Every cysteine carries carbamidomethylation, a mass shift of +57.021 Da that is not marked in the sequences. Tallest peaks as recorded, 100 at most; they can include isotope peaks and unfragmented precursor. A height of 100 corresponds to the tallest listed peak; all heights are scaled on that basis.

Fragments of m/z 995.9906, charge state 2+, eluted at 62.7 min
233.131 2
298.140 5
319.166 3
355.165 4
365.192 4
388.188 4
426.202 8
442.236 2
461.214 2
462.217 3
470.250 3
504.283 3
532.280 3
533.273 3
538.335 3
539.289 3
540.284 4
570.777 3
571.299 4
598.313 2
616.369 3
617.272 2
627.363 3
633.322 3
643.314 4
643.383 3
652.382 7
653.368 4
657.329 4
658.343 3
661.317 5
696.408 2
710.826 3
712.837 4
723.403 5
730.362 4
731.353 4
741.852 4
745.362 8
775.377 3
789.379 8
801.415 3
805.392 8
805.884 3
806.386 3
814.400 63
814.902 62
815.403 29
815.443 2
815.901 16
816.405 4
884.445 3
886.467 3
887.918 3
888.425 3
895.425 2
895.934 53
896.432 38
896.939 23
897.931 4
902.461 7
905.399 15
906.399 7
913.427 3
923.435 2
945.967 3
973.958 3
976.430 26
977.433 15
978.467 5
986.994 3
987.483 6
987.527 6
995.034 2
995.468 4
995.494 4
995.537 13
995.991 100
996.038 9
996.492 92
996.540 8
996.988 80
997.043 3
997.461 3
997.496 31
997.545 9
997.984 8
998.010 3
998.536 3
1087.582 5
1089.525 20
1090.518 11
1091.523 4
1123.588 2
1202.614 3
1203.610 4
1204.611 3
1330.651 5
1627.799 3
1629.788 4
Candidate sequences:
1) TVYPAEQLLACSSTWHK [99%]
PTMs: only the fixed ones
Precursor error: +2.4 ppm
Share of listed intensity explained: 78%
Bond coverage: 12 of 16
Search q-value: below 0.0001
Measured neutral mass: 1989.967 Da
Stretches of unproven order: T1-V2, P4-A5, W15-K17
Peaks accounted for: precursor++ = 995.991 | precursor++ 13C = 996.492 | precursor++ 13C2 = 996.988 | y14++ = 814.400 | y14++ 13C = 814.902 | y15++ = 895.934 | y15++ 13C = 896.432 | precursor++ 13C3 = 997.496 | y14++ 13C2 = 815.403 | y8+ = 976.430 | y15++ 13C2 = 896.939 | y9+ = 1089.525 | y14++ 13C3 = 815.901 | y7+ = 905.399 | y8+ 13C = 977.433 | y9+ 13C = 1090.518 | internal PAEQ = 426.202 | b7+ = 789.379 | y6+ = 745.362 | y14-H2O++ = 805.392 | y7+ 13C = 906.399 | b8+ = 902.461 | precursor-NH3++ = 987.483 | internal PAE = 298.140 | y11+ = 1330.651 | b6+ = 661.317 | y10+ 13C = 1203.610 | y11-NH3++ = 657.329 | y12++ = 730.362 | b6-H2O+ = 643.314 | y9+ 13C2 = 1091.523 | y4+ = 571.299 | internal PAEQL = 539.289 | b5+ = 532.280 | y10+ = 1202.614 | b8-H2O+ = 884.445 | precursor-H2O++ = 986.994 | a5+ = 504.283 | y3+ = 470.250 | y14+ = 1627.799 | y10+ 13C2 = 1204.611 | y5+ = 658.343

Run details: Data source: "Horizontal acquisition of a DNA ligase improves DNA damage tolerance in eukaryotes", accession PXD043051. The sample originates from Adineta vaga. Experimental condition: material: whole animal soluble protein extract. The digestion used trypsin. What were the spectra measured on? timsTOF Pro.